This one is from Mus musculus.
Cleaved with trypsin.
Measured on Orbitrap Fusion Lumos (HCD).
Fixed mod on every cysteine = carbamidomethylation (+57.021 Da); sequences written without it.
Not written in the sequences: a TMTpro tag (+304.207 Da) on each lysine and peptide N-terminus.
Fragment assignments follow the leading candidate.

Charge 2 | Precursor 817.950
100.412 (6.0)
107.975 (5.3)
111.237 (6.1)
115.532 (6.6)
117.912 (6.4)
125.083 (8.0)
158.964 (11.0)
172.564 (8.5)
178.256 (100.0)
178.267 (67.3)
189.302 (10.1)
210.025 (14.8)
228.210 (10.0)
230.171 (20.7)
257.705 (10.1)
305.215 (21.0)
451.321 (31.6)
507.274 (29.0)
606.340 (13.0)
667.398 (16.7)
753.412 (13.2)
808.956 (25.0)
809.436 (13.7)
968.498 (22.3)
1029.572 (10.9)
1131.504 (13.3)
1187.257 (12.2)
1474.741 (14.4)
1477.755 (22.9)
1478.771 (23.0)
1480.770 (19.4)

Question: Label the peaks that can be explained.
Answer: 451.321 (y_1 +K), 667.398 (y_3 +SE), 1029.572 (y_6 +FTN), 507.274 (b_2 +SD), 606.340 (b_3 +V), 753.412 (b_4 +F), 968.498 (b_6 +TN), 808.956 (prec-H2O^2), 809.436 (prec-NH3^2), 305.215 (whole tag)

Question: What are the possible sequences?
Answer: SDVFTNSEK
Probability correct: 99%
Lower-ranked matches: n/a

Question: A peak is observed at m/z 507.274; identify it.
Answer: m/z 507.274 is identified as b_2, representing the first 2 residues (SD), charge 1+.